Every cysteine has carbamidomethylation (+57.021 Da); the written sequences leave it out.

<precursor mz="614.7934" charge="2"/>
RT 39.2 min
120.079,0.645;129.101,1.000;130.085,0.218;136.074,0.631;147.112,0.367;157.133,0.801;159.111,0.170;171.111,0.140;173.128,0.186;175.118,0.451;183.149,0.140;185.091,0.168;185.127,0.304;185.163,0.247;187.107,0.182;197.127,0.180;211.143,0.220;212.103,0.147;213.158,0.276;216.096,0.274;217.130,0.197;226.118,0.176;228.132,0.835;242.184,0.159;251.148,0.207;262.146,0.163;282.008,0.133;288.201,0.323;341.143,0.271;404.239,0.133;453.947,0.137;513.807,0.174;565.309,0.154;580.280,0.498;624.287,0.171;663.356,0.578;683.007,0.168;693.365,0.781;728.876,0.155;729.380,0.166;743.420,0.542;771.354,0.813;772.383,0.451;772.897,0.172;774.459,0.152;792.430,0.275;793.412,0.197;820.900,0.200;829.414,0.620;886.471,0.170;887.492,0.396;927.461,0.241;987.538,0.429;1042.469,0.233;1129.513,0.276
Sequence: VSDGVFFMNGR
Conf.: 0.99
Other candidates: none
Precursor mass error: +1.3 ppm | Explained intensity: 18% | Bond coverage: 5 of 10 | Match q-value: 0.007 | Residues whose order the peaks leave open: D3-V5, F7-G10
Peak labels:
- 120.079: imm(F)
- 159.111: a2+
- 175.118: y1+
- 187.107: b2+
- 341.143: b4-H2O+
- 624.287: y5+
- 771.354: y6+
- 1042.469: y9+
- 1129.513: y10+

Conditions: Protein cleavage by trypsin. Acquired on Orbitrap Exploris 480 with HCD.